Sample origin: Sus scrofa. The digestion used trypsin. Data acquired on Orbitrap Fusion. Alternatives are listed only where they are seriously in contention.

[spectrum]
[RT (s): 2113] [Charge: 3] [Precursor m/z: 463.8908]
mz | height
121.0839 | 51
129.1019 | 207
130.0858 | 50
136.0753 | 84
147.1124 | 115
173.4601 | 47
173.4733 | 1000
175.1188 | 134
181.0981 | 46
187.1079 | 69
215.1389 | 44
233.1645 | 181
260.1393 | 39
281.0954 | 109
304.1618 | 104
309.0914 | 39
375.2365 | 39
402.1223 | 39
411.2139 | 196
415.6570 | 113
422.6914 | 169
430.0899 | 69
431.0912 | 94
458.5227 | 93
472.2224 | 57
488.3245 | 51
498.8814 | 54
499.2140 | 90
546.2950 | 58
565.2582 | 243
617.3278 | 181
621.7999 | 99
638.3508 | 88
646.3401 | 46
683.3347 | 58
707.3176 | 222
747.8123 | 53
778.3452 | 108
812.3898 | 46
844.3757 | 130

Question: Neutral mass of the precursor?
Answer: From (m/z − 1.00728) × 3 we get 1388.651 Da.

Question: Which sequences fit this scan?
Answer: FLGEVHC(cm)GTNVR
Est. probability: 99%
Lower-ranked matches: none found

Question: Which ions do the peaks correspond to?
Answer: 175.1188 -> y1 | 233.1645 -> a2 | 422.6914 -> b7(2+) | 472.2224 -> y8(2+) | 546.2950 -> b5 | 565.2582 -> y10(2+) | 621.7999 -> y11(2+) | 707.3176 -> y6 | 844.3757 -> b7